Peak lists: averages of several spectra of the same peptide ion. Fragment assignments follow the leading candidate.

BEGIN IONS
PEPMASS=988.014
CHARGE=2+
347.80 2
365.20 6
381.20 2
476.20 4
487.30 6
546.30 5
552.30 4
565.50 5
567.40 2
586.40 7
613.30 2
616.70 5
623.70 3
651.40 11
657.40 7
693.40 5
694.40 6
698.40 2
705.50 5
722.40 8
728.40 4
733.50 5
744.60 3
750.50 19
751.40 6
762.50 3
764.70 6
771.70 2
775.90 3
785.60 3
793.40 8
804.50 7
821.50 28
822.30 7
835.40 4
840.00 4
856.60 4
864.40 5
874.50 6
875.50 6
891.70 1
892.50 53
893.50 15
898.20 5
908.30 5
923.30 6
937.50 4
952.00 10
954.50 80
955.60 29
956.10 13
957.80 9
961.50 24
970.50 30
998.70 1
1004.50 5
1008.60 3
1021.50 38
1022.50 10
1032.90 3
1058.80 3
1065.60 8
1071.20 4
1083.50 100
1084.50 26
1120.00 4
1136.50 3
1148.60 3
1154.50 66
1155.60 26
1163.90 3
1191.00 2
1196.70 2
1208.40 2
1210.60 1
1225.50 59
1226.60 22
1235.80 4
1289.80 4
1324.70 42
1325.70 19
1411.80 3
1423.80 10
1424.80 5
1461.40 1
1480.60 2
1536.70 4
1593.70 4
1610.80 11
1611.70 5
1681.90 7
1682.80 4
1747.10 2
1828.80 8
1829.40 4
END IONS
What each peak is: {"y_3": 365.20, "y_6": 694.40, "y_8": 954.50, "y_9": 1083.50, "y_10": 1154.50, "y_11": 1225.50, "y_12": 1324.70, "y_13": 1423.80, "b_4": 552.30, "b_5": 651.40, "b_6": 750.50, "b_7": 821.50, "b_8": 892.50, "b_9": 1021.50, "b_14": 1610.80, "b_16": 1828.80, "y_8-NH3": 937.50, "y_9-H2O": 1065.60, "y_10-H2O": 1136.50, "b_6-NH3": 733.50, "b_7-NH3": 804.50, "b_8-H2O": 874.50, "b_8-NH3": 875.50, "b_9-NH3": 1004.50, "b_14-NH3": 1593.70, "a_6": 722.40, "a_7": 793.40, "b_6 iso1": 751.40, "b_8 iso1": 893.50, "y_8 iso1": 955.60, "b_9 iso1": 1022.50, "y_9 iso1": 1084.50, "y_10 iso1": 1155.60, "y_11 iso1": 1226.60, "y_12 iso1": 1325.70, "y_13 iso1": 1424.80, "b_14 iso1": 1611.70}
Sequence: FQYLVVAAEPYESIAFK - firm, 99%
PTMs: none | Monoisotopic mass: 1974.0139 Da | Bond coverage: 9 of 16 | Protein: Pre-mRNA-splicing factor sap62 (sap62, Q9P7L8) | Protein positions: 172-188

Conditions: Species: Schizosaccharomyces pombe. Fragmentation method: CID. Fragment m/z values are accurate only to about 0.5.